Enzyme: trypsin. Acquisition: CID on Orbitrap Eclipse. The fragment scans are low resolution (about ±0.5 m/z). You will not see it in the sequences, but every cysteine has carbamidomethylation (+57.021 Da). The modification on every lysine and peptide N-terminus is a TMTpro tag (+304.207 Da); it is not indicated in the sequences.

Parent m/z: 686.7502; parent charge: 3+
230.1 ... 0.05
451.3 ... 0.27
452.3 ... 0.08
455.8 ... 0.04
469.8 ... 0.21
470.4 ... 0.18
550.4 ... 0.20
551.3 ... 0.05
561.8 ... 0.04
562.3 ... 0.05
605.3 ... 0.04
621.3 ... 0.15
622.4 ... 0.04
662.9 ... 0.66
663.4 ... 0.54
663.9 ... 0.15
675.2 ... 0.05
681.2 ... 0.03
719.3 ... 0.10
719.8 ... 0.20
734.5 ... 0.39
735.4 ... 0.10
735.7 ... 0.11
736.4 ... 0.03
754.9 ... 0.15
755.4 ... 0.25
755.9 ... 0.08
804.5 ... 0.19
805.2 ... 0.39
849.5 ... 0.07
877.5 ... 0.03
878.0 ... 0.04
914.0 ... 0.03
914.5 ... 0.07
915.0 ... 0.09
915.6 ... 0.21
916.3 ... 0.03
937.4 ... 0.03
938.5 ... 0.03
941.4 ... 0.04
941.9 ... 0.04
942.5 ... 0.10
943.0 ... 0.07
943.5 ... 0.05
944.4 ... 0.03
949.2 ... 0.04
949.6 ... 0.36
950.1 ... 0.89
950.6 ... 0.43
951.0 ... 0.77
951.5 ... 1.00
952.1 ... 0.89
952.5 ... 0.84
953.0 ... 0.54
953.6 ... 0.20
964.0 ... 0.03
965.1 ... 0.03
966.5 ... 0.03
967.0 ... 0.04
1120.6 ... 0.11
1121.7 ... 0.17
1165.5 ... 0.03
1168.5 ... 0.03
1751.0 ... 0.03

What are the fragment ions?
451.3,y1 +K
550.4,y2 +V
621.3,y3 +A
734.5,y4 +L
849.5,y5 +D
1120.6,y8 +PSS
938.5,b4
469.8,b4++
561.8,b6++ +PS
605.3,b7++ +S
662.9,b8++ +D
719.8,b9++ +L
755.4,b10++ +A
804.5,b11++ +V
452.3,y1 isotope
551.3,y2 isotope
622.4,y3 isotope
735.4,y4 isotope

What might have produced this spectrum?
GSGKPSSDLAVK
ID confidence: 99%

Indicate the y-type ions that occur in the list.
y1, y2, y3, y4, y5 and y8.

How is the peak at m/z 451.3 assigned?
Identity of m/z 451.3: y1 - the last residue (K), charge 1+.